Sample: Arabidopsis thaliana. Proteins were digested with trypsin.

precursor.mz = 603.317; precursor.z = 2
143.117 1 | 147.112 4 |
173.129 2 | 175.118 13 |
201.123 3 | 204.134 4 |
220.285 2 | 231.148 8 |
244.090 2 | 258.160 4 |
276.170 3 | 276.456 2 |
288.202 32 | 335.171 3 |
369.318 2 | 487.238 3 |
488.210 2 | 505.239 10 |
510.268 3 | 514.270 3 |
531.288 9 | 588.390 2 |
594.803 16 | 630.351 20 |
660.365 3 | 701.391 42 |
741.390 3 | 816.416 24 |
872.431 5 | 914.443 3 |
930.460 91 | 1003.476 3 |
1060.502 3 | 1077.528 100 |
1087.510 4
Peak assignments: {"1077.528": "y9", "930.460": "y8", "701.391": "y6", "288.202": "y2", "816.416": "y7", "630.351": "y5", "594.803": "parent-NH3++", "175.118": "y1", "505.239": "b4", "531.288": "y4", "258.160": "b2-H2O", "276.170": "b2", "1060.502": "y9-NH3", "488.210": "b4-NH3", "244.090": "int NE"}
Top hit: KFNDAVNEIR (prob. 0.99)
Modifications: none
Molecular formula: C52H84N16O17
Backbone bonds with an ion: 8 of 9
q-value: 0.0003
Precursor neutral mass: 1204.619 Da